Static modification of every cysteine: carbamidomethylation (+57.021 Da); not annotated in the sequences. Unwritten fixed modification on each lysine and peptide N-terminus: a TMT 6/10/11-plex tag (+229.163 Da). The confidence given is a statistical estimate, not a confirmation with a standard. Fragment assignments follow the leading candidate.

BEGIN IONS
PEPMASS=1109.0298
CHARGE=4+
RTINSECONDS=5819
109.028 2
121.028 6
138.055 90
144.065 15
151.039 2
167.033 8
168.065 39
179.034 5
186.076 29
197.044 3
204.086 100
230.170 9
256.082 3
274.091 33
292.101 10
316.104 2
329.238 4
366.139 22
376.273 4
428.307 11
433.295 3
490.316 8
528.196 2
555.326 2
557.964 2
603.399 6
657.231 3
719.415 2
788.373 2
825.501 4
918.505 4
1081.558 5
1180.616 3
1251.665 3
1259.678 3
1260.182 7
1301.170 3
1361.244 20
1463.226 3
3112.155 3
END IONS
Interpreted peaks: none made
Putative peptide: unidentified

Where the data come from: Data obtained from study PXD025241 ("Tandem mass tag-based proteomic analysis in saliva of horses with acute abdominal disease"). Sample origin: Equus caballus. Sample conditions: material: saliva; mixed conditions: acute abdominal disease and healthy horses with pooled internal standard. enzyme=trypsin. The instrument was Q Exactive Plus.